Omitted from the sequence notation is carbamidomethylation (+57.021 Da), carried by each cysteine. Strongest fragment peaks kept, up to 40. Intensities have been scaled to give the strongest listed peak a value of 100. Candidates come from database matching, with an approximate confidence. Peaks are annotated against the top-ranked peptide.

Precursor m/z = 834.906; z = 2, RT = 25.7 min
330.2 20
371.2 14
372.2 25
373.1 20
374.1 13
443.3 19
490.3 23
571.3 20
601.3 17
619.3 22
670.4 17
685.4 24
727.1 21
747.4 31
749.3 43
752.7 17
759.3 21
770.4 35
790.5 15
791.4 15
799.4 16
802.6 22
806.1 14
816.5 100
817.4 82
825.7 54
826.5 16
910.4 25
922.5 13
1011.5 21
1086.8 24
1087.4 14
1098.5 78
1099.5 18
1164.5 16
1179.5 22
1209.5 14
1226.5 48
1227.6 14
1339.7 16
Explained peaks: 490.3 y4, 619.3 y5 +E, 747.4 y6 +Q, 910.4 y7 +Y, 1011.5 y8 +T, 1098.5 y9 +S, 1226.5 y10 +Q, 1339.7 y11 +I, 670.4 y11^2, 727.1 y12^2 +I, 791.4 y13^2 +E, 330.2 b3 +SEI, 443.3 b4 +I, 571.3 b5 +Q, 759.3 b7 +ST, 922.5 b8 +Y, 1179.5 b10 +QE, 371.2 y3-H2O, 372.2 y3-NH3, 601.3 y5-H2O, 1209.5 y10-NH3, 825.7 p-H2O^2, 1099.5 y9 iso1, 1227.6 y10 iso1
Top hit: SEIIQSTYQETQNK (almost certain, 99%)
PTMs: none
Elemental formula: C70H113N19O28
Matched intensity: 55%
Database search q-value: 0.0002
Cleavage: one end was not made by the enzyme
Residues whose order the peaks leave open: T11-K14

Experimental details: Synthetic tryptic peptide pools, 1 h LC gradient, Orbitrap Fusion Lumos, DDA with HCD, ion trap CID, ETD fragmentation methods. How were the ions fragmented? By CID. Expect fragment mass errors of up to 0.5 m/z. Material: synthetic peptides.